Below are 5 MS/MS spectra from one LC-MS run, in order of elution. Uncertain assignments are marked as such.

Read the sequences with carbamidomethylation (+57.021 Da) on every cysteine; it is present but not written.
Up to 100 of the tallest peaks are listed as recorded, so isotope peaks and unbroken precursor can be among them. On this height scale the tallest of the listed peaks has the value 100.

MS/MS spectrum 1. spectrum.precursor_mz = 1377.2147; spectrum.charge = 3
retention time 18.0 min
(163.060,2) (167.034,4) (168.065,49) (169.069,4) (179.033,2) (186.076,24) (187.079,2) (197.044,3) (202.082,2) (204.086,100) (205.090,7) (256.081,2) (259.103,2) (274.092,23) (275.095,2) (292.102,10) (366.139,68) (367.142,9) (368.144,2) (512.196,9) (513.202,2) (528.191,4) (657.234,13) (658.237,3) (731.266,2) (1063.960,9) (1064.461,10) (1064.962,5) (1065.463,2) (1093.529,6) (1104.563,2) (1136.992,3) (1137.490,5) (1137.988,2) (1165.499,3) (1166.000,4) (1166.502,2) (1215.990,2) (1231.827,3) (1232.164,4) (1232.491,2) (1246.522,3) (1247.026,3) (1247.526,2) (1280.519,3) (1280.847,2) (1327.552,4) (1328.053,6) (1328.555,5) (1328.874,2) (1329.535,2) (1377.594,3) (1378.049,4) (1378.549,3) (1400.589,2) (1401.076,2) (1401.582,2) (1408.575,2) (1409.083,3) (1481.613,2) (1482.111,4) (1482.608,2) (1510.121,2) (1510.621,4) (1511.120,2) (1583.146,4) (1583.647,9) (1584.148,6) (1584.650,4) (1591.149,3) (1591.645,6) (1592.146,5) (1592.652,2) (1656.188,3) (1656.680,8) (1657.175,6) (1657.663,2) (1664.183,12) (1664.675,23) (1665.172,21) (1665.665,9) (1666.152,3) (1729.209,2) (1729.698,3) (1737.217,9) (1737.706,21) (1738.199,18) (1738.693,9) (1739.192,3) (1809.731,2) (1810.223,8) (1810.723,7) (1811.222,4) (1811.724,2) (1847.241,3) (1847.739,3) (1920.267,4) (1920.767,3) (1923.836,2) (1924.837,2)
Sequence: NSGLYTCQANNSASGHSR plus an N-glycan near 2206 Da; its composition is open
Confidence: strong
Assigned peaks:
ion	m/z
b2	202.082
b3	259.103
oxonium HexNAc-2H2O	168.065
oxonium HexNAc-H2O	186.076
oxonium HexNAc	204.086
oxonium NeuAc-H2O	274.092
oxonium NeuAc	292.102
oxonium HexHexNAc	366.139
oxonium HexHexNAcFuc	512.196
oxonium Hex2HexNAc	528.191
oxonium HexHexNAcNeuAc	657.234
Y1²⁺	1063.960
Y1+Fuc²⁺	1136.992
Y2²⁺	1165.499
Y3²⁺	1246.522
Y4²⁺	1327.552
Y5²⁺	1408.575
Y0	1923.836
oxonium HexNAc-2H2O isotope	169.069
oxonium HexNAc-H2O isotope	187.079
oxonium HexNAc isotope	205.090
oxonium NeuAc-H2O isotope	275.095
oxonium HexHexNAc isotope	367.142
oxonium HexHexNAc 2nd isotope	368.144
oxonium HexHexNAcFuc isotope	513.202
oxonium HexHexNAcNeuAc isotope	658.237
Y1²⁺ isotope	1064.461
Y1²⁺ 2nd isotope	1064.962
Y1²⁺ 3rd isotope	1065.463
Y1+Fuc²⁺ isotope	1137.490
Y1+Fuc²⁺ 2nd isotope	1137.988
Y2²⁺ isotope	1166.000
Y2²⁺ 2nd isotope	1166.502
Y3²⁺ isotope	1247.026
Y3²⁺ 2nd isotope	1247.526
Y4²⁺ isotope	1328.053
Y4²⁺ 2nd isotope	1328.555
Y5²⁺ isotope	1409.083
Y0 isotope	1924.837

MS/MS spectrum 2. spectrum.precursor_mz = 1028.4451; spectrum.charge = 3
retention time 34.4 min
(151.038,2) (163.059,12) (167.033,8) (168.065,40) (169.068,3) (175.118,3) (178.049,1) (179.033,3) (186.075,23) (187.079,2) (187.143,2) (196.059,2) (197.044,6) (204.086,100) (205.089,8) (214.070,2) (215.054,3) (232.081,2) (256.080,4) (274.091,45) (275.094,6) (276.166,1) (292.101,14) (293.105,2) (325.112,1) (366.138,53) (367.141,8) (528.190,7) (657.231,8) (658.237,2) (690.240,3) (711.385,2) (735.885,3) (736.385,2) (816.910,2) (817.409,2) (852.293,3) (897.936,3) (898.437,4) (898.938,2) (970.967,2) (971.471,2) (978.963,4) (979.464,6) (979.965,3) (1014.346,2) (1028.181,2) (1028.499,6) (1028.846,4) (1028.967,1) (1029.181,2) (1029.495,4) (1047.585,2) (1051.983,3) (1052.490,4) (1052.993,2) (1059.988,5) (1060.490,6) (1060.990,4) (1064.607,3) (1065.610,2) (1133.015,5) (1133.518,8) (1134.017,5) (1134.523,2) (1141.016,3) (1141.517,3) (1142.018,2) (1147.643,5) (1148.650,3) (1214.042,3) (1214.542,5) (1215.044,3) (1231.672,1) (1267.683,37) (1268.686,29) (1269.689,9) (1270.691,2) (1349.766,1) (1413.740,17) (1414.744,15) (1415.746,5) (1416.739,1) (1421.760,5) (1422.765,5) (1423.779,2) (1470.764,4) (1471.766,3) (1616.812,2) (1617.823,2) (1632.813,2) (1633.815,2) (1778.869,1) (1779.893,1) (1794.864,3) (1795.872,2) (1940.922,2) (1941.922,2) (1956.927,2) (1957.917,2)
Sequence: TLTLFN(+2018.71)VTR
Confidence: strong
Assigned peaks:
ion	m/z
y1	175.118
y2	276.166
a2	187.143
oxonium HexNAc-2H2O	168.065
oxonium HexNAc-H2O	186.075
oxonium HexNAc	204.086
oxonium NeuAc-H2O	274.091
oxonium NeuAc	292.101
oxonium HexHexNAc	366.138
oxonium Hex2HexNAc	528.190
oxonium HexHexNAcNeuAc	657.231
Y2²⁺	735.885
Y3²⁺	816.910
Y4²⁺	897.936
Y5²⁺	978.963
Y0	1064.607
Y1	1267.683
Y1+Fuc	1413.740
Y2	1470.764
Y2+Fuc	1616.812
Y3	1632.813
Y4	1794.864
Y5	1956.927
oxonium HexNAc-2H2O isotope	169.068
oxonium HexNAc-H2O isotope	187.079
oxonium HexNAc isotope	205.089
oxonium NeuAc-H2O isotope	275.094
oxonium NeuAc isotope	293.105
oxonium HexHexNAc isotope	367.141
oxonium HexHexNAcNeuAc isotope	658.237
Y2²⁺ isotope	736.385
Y3²⁺ isotope	817.409
Y4²⁺ isotope	898.437
Y4²⁺ 2nd isotope	898.938
Y5²⁺ isotope	979.464
Y5²⁺ 2nd isotope	979.965
Y0 isotope	1065.610
Y1 isotope	1268.686
Y1 2nd isotope	1269.689
Y1 3rd isotope	1270.691
Y1+Fuc isotope	1414.744
Y1+Fuc 2nd isotope	1415.746
Y1+Fuc 3rd isotope	1416.739
Y2 isotope	1471.766
Y2+Fuc isotope	1617.823
Y3 isotope	1633.815
Y4 isotope	1795.872
Y5 isotope	1957.917

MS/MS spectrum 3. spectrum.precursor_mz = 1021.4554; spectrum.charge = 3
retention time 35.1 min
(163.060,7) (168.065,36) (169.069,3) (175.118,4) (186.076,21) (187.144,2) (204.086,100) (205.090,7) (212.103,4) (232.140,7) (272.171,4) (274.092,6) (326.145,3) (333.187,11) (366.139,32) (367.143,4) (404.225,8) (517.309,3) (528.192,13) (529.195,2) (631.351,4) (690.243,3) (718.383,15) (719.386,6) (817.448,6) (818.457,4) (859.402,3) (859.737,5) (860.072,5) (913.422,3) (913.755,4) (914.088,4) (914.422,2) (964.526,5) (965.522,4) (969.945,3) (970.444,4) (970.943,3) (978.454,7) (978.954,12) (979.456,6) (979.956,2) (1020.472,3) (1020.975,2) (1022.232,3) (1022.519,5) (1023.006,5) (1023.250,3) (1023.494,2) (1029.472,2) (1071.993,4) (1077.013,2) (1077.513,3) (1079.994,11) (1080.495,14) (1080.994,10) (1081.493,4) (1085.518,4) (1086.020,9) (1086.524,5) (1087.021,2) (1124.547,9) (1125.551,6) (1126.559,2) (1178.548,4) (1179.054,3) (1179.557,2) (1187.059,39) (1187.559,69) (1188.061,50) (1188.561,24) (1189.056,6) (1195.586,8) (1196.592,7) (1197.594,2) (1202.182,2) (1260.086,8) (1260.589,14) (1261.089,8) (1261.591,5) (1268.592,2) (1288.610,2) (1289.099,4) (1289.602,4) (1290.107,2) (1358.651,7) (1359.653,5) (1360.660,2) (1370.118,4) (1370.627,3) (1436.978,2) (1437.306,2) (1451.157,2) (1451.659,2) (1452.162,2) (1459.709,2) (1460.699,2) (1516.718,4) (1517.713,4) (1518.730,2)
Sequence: ITPNNNGTYACFVSNLATGR with an N-glycan of about 892 Da, composition not settled
Confidence: strong
Assigned peaks:
ion	m/z
y1	175.118
y2	232.140
y3	333.187
y4	404.225
y5	517.309
y6	631.351
y7	718.383
y8	817.448
y9	964.526
y10	1124.547
y11	1195.586
y12	1358.651
y13	1459.709
y14	1516.718
y18²⁺	978.454
y18-NH3²⁺	969.945
b10-NH3	1029.472
a2	187.144
oxonium HexNAc-2H2O	168.065
oxonium HexNAc-H2O	186.076
oxonium HexNAc	204.086
oxonium HexHexNAc	366.139
oxonium Hex2HexNAc	528.192
Y2³⁺	859.402
Y3³⁺	913.422
Y0²⁺	1085.518
Y1²⁺	1187.059
internal PN	212.103
internal PNN	326.145
oxonium HexNAc-2H2O isotope	169.069
oxonium HexNAc isotope	205.090
oxonium HexHexNAc isotope	367.143
oxonium Hex2HexNAc isotope	529.195
y7 isotope	719.386
y8 isotope	818.457
Y2³⁺ isotope	859.737
Y2³⁺ 2nd isotope	860.072
Y3³⁺ isotope	913.755
Y3³⁺ 2nd isotope	914.088
Y3³⁺ 3rd isotope	914.422
y9 isotope	965.522
y18-NH3²⁺ isotope	970.444
y18-NH3²⁺ 2nd isotope	970.943
y18²⁺ isotope	978.954
y18²⁺ 2nd isotope	979.456
y18²⁺ 3rd isotope	979.956
Y0²⁺ isotope	1086.020
Y0²⁺ 2nd isotope	1086.524
Y0²⁺ 3rd isotope	1087.021
y10 isotope	1125.551
y10 2nd isotope	1126.559
Y1²⁺ isotope	1187.559
Y1²⁺ 2nd isotope	1188.061
Y1²⁺ 3rd isotope	1188.561
y11 isotope	1196.592
y11 2nd isotope	1197.594
y12 isotope	1359.653
y12 2nd isotope	1360.660
y14 isotope	1517.713

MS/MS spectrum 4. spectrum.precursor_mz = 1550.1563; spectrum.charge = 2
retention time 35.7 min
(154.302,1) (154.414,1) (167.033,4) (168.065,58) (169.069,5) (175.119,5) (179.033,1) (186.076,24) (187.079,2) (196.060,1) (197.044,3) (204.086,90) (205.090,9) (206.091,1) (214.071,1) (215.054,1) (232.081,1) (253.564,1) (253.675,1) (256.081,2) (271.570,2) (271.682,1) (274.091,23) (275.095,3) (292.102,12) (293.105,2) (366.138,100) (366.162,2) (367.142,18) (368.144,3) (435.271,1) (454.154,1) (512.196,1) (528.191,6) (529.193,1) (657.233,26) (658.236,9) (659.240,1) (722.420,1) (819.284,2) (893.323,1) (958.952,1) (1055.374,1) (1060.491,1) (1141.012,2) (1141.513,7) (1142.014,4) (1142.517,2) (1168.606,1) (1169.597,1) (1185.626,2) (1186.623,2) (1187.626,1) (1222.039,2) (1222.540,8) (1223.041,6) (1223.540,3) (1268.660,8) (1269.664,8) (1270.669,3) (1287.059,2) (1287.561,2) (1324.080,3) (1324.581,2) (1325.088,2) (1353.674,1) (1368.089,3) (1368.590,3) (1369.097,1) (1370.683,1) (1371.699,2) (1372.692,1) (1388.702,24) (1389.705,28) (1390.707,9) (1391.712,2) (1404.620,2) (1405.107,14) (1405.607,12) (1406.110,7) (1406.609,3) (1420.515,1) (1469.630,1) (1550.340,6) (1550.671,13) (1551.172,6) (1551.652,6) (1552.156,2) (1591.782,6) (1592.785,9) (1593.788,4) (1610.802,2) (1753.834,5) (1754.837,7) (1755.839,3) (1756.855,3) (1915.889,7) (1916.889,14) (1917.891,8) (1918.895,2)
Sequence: no reliable match

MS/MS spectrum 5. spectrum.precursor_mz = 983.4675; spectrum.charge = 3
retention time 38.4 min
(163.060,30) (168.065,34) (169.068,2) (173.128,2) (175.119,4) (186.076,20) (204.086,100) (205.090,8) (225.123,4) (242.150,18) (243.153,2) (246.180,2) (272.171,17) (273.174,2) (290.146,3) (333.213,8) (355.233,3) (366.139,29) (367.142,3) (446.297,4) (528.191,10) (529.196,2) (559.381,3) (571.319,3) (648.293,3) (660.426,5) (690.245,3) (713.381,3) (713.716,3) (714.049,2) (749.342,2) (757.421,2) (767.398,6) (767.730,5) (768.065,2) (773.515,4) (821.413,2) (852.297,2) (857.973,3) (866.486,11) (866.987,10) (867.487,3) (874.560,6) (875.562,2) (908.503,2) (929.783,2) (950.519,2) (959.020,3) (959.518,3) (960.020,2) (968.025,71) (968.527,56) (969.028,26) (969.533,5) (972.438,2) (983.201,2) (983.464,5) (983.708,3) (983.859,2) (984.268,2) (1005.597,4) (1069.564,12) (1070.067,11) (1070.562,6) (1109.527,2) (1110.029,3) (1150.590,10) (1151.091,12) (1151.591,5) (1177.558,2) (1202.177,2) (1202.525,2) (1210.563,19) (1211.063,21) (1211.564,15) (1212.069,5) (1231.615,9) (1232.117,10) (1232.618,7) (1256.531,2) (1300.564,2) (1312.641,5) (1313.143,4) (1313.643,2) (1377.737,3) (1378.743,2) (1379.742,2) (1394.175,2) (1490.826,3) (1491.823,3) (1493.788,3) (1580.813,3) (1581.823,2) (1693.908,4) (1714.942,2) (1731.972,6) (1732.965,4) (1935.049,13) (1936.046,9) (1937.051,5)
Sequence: LQLSNGN(+1216.42)MTLTLLSVK
Confidence: strong
Assigned peaks:
ion	m/z
y2	246.180
y3	333.213
y4	446.297
y5	559.381
y6	660.426
y7	773.515
y8	874.560
y9	1005.597
y13	1377.737
y14	1490.826
b2	242.150
b3	355.233
b2-NH3	225.123
oxonium HexNAc-2H2O	168.065
oxonium HexNAc-H2O	186.076
oxonium HexNAc	204.086
oxonium HexHexNAc	366.139
oxonium Hex2HexNAc	528.191
Y2³⁺	713.381
Y3³⁺	767.398
Y4³⁺	821.413
Y0²⁺	866.486
Y1²⁺	968.025
Y2²⁺	1069.564
Y3²⁺	1150.590
Y4²⁺	1231.615
Y5²⁺	1312.641
Y0	1731.972
Y1	1935.049
p³⁺	983.464
oxonium HexNAc-2H2O isotope	169.068
oxonium HexNAc isotope	205.090
b2 isotope	243.153
oxonium HexHexNAc isotope	367.142
oxonium Hex2HexNAc isotope	529.196
Y2³⁺ isotope	713.716
Y2³⁺ 2nd isotope	714.049
Y3³⁺ isotope	767.730
Y3³⁺ 2nd isotope	768.065
Y0²⁺ isotope	866.987
Y0²⁺ 2nd isotope	867.487
y8 isotope	875.562
Y1²⁺ isotope	968.527
Y1²⁺ 2nd isotope	969.028
Y1²⁺ 3rd isotope	969.533
Y2²⁺ isotope	1070.067
Y2²⁺ 2nd isotope	1070.562
Y3²⁺ isotope	1151.091
Y3²⁺ 2nd isotope	1151.591
Y4²⁺ isotope	1232.117
Y4²⁺ 2nd isotope	1232.618
Y5²⁺ isotope	1313.143
Y5²⁺ 2nd isotope	1313.643
y13 isotope	1378.743
y13 2nd isotope	1379.742
y14 isotope	1491.823
Y0 isotope	1732.965
Y1 isotope	1936.046
Y1 2nd isotope	1937.051

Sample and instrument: Proteins were proteolysed with trypsin. Spectra were acquired by HCD fragmentation.